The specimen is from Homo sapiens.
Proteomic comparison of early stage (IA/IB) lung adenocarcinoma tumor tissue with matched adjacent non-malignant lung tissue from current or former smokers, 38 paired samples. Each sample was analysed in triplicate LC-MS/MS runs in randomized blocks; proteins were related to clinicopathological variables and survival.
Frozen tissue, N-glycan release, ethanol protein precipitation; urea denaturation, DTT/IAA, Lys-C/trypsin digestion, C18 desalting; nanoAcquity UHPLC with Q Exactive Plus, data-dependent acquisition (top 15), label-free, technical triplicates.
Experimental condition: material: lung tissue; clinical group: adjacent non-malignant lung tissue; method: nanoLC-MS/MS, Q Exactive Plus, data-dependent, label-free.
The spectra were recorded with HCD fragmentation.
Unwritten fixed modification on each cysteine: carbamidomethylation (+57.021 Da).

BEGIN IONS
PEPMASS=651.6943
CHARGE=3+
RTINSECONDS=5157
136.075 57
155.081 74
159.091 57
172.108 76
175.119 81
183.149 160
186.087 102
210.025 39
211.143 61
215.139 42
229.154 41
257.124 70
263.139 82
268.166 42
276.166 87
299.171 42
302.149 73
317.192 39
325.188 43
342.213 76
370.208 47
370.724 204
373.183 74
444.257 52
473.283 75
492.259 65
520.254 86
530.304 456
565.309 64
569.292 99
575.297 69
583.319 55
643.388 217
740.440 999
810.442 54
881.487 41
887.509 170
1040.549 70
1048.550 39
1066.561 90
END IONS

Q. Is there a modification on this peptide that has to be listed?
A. The answer is no.

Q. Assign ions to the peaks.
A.
m/z 172.11: a3
m/z 175.12: y1
m/z 183.15: int(PL-28)
m/z 186.09: int(GQ)
m/z 211.14: int(PL)
m/z 257.12: b4
m/z 268.17: int(PLG)
m/z 299.17: int(AGLG)
m/z 317.19: y3
m/z 325.19: int(PLGG)
m/z 342.21: a5
m/z 370.21: b5
m/z 370.72: y8^2+
m/z 373.18: int(QFP)
m/z 444.26: y9^2+
m/z 473.28: y5
m/z 530.30: y6
m/z 565.31: b8-18
m/z 583.32: b8
m/z 643.39: y7
m/z 740.44: y8
m/z 810.44: b11
m/z 881.49: b12
m/z 887.51: y9
m/z 1048.55: b14-18
m/z 1066.56: b14

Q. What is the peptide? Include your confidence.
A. GAAGLGGVLGGAGQFPLGGVAAR, 99%